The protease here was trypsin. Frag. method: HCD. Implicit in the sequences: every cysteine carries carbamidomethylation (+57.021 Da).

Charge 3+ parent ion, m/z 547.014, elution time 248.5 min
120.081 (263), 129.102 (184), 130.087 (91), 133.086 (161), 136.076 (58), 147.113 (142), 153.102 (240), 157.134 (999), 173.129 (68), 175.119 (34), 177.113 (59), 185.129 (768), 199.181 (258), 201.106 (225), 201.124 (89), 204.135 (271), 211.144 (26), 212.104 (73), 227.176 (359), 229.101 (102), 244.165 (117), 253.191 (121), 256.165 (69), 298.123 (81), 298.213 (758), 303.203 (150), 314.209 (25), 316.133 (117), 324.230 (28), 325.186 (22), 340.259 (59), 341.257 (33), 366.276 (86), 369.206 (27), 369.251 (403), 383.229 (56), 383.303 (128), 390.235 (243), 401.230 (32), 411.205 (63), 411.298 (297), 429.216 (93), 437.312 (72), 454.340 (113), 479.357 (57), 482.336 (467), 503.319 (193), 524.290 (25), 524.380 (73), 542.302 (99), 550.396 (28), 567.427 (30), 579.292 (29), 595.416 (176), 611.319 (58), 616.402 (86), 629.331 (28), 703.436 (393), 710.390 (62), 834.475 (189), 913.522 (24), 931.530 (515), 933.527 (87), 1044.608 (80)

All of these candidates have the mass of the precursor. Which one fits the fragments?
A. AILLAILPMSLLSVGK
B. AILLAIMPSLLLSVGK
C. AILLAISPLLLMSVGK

A fits best. Looking at matched b and y ions, we get 15 for A, 12 for B and 10 for C.

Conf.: near certain, 99%
Fragment annotation: a2 at 157.134, b2 at 185.129, b3 at 298.213, y9 at 931.530, b5 at 482.336, y7 at 703.436, internal IL at 227.176, b4 at 411.298, y2 at 204.135, internal IL-CO at 199.181, y4 at 390.235, internal PM-CO at 201.106, y5 at 503.319, y8 at 834.475, y1-H2O at 129.102, b6 at 595.416, y3 at 303.203, y1 at 147.113, a4 at 383.303, internal PMS at 316.133, a5 at 454.340, internal PM at 229.101, internal PMSLL at 542.302, internal LPMS at 429.216, y1-NH3 at 130.087, internal SL at 201.124, y6 at 616.402, internal PMS-H2O at 298.123, y10 at 1044.608, internal SL-CO at 173.129, internal ILL at 340.259, a6 at 567.427, internal ILP at 324.230, internal PMSLLS at 629.331, internal LP at 211.144, internal SLL at 314.209, y9-H2O at 913.522